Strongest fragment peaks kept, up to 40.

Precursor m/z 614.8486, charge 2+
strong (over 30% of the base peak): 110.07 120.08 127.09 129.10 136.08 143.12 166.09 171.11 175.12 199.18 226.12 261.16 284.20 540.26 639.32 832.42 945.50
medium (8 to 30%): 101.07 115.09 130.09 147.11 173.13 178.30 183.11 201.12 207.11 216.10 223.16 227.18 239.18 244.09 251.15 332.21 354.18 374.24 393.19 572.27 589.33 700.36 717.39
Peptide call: GILLDQSQLNK
Confidence: 99%
Theoretical neutral mass: 1227.6823 Da; Precursor mass error: +0.3 ppm; Intensity explained: 38%; Bonds covered: 8 of 10; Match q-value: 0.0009; From protein: Clathrin heavy chain (O3P69_010725, A0AAW0TFG8); Measured neutral mass: 1227.683 Da; Specificity: one end was not made by the enzyme; Order not shown by the fragments: G1-I2, S7-Q8
Identified fragments:
m/z 147.11: y1
m/z 261.16: y2
m/z 374.24: y3
m/z 589.33: y5
m/z 717.39: y6
m/z 832.42: y7
m/z 945.50: y8
m/z 171.11: b2
m/z 284.20: b3
m/z 129.10: y1-18
m/z 130.09: y1-17
m/z 700.36: y6-17
m/z 143.12: a2
m/z 101.07: imm(Q)

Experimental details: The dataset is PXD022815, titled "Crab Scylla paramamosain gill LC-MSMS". The sample was prepared from Scylla paramamosain. Peptides were generated by digestion with trypsin. MS instrument: Orbitrap Fusion Lumos | fragmentation: HCD.